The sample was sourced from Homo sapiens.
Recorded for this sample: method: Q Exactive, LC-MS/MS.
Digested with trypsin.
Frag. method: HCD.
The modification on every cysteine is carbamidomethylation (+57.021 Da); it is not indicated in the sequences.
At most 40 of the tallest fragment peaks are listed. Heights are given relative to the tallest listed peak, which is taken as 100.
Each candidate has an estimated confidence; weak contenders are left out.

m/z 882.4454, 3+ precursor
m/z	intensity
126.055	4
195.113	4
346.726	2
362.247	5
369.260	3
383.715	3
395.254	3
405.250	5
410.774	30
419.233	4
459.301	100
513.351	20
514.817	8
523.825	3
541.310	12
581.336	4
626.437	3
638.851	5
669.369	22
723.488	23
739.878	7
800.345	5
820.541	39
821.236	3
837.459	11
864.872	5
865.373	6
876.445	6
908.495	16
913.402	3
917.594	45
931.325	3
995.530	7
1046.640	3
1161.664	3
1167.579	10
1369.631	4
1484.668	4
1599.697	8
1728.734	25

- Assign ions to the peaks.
  513.35 is y4; 626.44 is y5; 723.49 is y6; 362.25 is y6^2+; 820.54 is y7; 410.77 is y7^2+; 917.59 is y8; 459.30 is y8^2+; 1046.64 is y9; 523.83 is y9^2+; 1161.66 is y10; 581.34 is y10^2+; 638.85 is y11^2+; 739.88 is y13^2+; 369.26 is b3; 541.31 is b5; 669.37 is b6; 383.72 is b7^2+; 837.46 is b8; 419.23 is b8^2+; 908.50 is b9; 995.53 is b10; 1167.58 is b12; 1369.63 is b14; 1484.67 is b15; 1599.70 is b16; 800.35 is b16^2+; 1728.73 is b17; 864.87 is b17^2+; 913.40 is b18^2+; 514.82 is y9-18^2+; 876.45 is precursor-18^3+; 195.11 is internal-PP; 405.25 is internal-PPPL; 865.37 is b17^2+ 13C

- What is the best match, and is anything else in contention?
  IVRGDQPAASGDSDDDEPPPLPRLK (prob. 0.99)

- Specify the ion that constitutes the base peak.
  The peak at m/z 459.301 is the ion y8^2+, which here means the last 8 residues (PPPLPRLK), charge 2+.